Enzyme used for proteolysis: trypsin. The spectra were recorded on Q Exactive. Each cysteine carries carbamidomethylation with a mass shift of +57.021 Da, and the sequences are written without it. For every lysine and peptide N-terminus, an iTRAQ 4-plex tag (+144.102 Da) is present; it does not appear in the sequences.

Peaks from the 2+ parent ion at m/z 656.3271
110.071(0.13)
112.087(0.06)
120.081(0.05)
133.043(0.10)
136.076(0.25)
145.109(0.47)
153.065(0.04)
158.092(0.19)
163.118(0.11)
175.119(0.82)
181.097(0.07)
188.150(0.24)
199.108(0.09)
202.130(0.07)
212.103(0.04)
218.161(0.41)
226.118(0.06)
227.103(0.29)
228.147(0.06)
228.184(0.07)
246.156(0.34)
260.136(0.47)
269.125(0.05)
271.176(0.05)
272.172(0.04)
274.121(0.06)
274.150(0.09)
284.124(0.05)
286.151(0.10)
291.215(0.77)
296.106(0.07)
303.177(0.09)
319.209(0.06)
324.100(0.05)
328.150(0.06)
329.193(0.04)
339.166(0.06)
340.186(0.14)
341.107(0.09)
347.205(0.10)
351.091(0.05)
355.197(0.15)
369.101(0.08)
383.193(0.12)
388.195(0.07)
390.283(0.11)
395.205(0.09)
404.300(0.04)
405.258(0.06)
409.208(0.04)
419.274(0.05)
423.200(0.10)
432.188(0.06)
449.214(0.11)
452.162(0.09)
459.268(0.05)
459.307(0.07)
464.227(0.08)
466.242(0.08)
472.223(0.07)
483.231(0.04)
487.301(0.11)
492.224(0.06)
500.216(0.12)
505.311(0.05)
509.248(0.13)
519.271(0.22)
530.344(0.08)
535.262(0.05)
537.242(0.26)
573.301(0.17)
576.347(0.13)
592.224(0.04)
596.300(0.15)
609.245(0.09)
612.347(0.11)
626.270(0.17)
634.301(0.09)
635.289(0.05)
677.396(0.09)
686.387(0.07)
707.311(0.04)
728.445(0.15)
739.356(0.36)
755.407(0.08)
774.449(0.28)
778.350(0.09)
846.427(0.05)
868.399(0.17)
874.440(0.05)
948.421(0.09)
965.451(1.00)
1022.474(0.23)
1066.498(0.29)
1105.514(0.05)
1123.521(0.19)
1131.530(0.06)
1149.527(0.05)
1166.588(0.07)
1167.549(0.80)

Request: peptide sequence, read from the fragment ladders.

The precursor's neutral mass is 1310.640 Da, given m/z 656.3271 and charge 2+.

y-ion ladder, read starting at the C-terminus, from H2O plus a proton (19.018):
y1 175.119: +156.101 = R
y2 303.177: +128.058 = Q
y3 466.242: +163.065 = Y
y4 626.270: +160.028 = C(+57.02)
y5 739.356: +113.086 = L/I
y6 868.399: +129.043 = E
y7 965.451: +97.052 = P
y8 1066.498: +101.047 = T
How far from the last y ion to MH+? 245.15 = T with the terminal +144.10

Reading the b ions from the N-terminus, with a proton (1.007) as the start:
b1 246.156: +245.149 = T with the terminal +144.10
b2 347.205: +101.049 = T
b4 573.301: +226.096 = tentatively E + P, order unknown
b5 686.387: +113.086 = L/I

Record: peptide TTPEICYQR, matched; mass 1310.641 Da, calculated. Note that the steps do not separate L from I.

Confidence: confident, 99%
Assigned peaks:
m/z 175.12: y1
m/z 303.18: y2
m/z 466.24: y3
m/z 626.27: y4
m/z 739.36: y5
m/z 868.40: y6
m/z 965.45: y7
m/z 483.23: y7(2+)
m/z 1066.50: y8
m/z 246.16: b1
m/z 347.21: b2
m/z 573.30: b4
m/z 686.39: b5
m/z 158.09: y1-17
m/z 286.15: y2-17
m/z 449.21: y3-17
m/z 609.25: y4-17
m/z 948.42: y7-17
m/z 329.19: b2-18
m/z 218.16: a1
m/z 319.21: a2
m/z 328.15: TPE internal
m/z 340.19: PEI internal
m/z 452.16: CYQ internal
m/z 500.22: PEIC internal
m/z 112.09: immonium R-17
m/z 133.04: immonium C(cam)
m/z 136.08: immonium Y
m/z 145.11: intact tag